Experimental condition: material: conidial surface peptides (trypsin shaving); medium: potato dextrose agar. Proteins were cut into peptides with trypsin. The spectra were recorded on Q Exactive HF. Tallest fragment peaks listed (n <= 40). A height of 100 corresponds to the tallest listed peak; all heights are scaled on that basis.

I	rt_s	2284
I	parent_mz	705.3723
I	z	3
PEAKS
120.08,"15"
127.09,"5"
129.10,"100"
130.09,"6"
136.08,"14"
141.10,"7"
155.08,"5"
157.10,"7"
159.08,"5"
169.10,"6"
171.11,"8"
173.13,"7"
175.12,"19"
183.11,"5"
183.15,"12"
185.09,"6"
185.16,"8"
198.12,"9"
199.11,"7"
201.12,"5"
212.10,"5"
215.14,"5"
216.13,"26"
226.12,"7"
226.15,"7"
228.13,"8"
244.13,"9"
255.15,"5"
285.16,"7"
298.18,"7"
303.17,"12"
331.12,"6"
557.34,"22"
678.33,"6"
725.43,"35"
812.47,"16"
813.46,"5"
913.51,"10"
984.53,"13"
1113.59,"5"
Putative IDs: {"SKSPLSASDKEATSPAPTAIR": "90%"}
Elemental formula: C89H152N26O33; Monoisotopic mass: 2113.1015 Da; Precursor error: -3.0 ppm; Share of listed intensity explained: 34%; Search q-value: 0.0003; Order taken from the database: S1-K2, P4-K10, E11-A12, T13-S14, P15-A16, P17-I20
Fragment matches: y7 at 725.43 | b2 at 216.13 | y5 at 557.34 | y1 at 175.12 | b3 at 303.17 | y9 at 913.51 | b2-H2O at 198.12 | SPL internal at 298.18 | b2-NH3 at 199.11 | b3-H2O at 285.16 | y11 at 1113.59